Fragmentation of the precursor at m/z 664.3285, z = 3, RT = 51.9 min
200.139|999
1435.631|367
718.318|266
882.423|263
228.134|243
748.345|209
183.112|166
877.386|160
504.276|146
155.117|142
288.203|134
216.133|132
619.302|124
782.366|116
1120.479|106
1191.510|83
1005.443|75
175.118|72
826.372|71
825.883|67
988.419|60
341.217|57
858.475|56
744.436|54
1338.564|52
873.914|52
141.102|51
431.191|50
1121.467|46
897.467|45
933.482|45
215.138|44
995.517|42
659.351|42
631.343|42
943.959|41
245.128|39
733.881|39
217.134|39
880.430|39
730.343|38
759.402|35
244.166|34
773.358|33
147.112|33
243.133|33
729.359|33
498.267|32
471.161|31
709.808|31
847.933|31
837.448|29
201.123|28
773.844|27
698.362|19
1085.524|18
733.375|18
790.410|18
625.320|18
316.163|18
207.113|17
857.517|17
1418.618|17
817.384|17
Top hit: NILSKPFADQEEDSEIR
Certainty: confident, 99%
Mods: none
Formula: C85H135N23O32
Error: -0.3 ppm
Backbone bonds with an ion: 13 of 16
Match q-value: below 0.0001
Precursor neutral mass: 1989.964 Da
Residues whose order the peaks leave open: N1-I2, P6-F7, S14-E15
Identified fragments: 175.118: y1 | 288.203: y2 | 504.276: y4 | 619.302: y5 | 748.345: y6 | 877.386: y7 | 1005.443: y8 | 1120.479: y9 | 1191.510: y10 | 1435.631: y12 | 718.318: y12^2+ | 782.366: y13^2+ | 825.883: y14^2+ | 882.423: y15^2+ | 228.134: b2 | 341.217: b3 | 988.419: y8-17 | 709.808: y12-17^2+ | 773.358: y13-18^2+ | 873.914: y15-17^2+ | 200.139: a2 | 183.112: LS-18 internal | 201.123: LS internal | 215.138: EI-28 internal | 216.133: SK internal | 217.134: PF-28 internal | 243.133: EI internal | 245.128: PF internal | 316.163: PFA internal | 431.191: PFAD internal

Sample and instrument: Organism of origin: Nasonia vitripennis. Proteins were proteolysed with trypsin. Spectra from Q Exactive HF.